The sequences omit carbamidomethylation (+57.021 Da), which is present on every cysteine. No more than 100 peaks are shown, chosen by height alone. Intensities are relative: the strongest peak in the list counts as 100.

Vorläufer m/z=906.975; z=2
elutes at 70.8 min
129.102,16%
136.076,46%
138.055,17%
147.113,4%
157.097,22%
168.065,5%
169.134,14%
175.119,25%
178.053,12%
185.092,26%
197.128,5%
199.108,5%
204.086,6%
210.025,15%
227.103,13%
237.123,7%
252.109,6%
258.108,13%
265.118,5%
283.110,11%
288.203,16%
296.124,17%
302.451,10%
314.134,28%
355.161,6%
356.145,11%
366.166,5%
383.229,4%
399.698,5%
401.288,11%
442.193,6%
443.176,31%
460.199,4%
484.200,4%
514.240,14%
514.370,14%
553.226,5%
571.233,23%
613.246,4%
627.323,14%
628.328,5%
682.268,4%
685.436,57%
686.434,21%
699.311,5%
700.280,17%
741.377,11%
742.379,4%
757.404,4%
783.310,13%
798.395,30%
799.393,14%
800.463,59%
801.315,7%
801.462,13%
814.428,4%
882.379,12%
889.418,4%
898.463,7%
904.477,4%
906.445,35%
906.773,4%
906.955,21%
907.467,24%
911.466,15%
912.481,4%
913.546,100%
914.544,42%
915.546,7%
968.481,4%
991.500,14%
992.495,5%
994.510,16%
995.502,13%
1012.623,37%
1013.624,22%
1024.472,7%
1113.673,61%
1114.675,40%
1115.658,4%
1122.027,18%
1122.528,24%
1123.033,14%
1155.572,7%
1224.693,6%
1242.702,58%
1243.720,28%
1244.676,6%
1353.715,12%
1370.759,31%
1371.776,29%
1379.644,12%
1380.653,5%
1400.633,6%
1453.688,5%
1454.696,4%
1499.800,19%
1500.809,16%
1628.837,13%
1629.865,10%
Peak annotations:
m/z 175.12: y1+
m/z 288.20: y2+
m/z 401.29: y3+
m/z 514.37: y4+
m/z 685.44: y6+
m/z 800.46: y7+
m/z 913.55: y8+
m/z 1012.62: y9+
m/z 1113.67: y10+
m/z 1242.70: y11+
m/z 1370.76: y12+
m/z 1499.80: y13+
m/z 1628.84: y14+
m/z 185.09: b2+
m/z 314.13: b3+
m/z 443.18: b4+
m/z 571.23: b5+
m/z 700.28: b6+
m/z 801.32: b7+
m/z 1224.69: y11-H2O+
m/z 1353.72: y12-NH3+
m/z 296.12: b3-H2O+
m/z 553.23: b5-H2O+
m/z 682.27: b6-H2O+
m/z 783.31: b7-H2O+
m/z 882.38: b8-H2O+
m/z 157.10: a2+
m/z 898.46: p-NH3++
m/z 199.11: int. PE-CO
m/z 227.10: int. PE
m/z 258.11: int. Q[Deamidated]Q
m/z 356.15: int. PEQ[Deamidated]
m/z 484.20: int. PEQ[Deamidated]Q
m/z 613.25: int. PEQ[Deamidated]QE
m/z 686.43: y6+ M+1
m/z 801.46: y7+ M+1
m/z 914.54: y8+ M+1
m/z 915.55: y8+ M+2
m/z 1013.62: y9+ M+1
m/z 1114.68: y10+ M+1
m/z 1500.81: y13+ M+1
Candidate: SPEQ[Deamidated]QETVLDGNLIIR
Certainty: 98%
Mods: deamidation on Q4; Calculated mass: 1811.9265 Da; Cleavages seen: 13 of 15; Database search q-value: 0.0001; Source protein: Inter-alpha-trypsin inhibitor heavy chain H4 (ITIH4, Q14624); Protein positions: 225-240; Residues the ladder does not order: S1-P2, G11-N12

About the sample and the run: Organism of origin: Homo sapiens. Conditions of this sample: material: depleted plasma; treatment: adalimumab; clinical group: axial spondyloarthritis, non-responder. Enzymatic digestion was performed using trypsin. The instrument used was Q Exactive HF.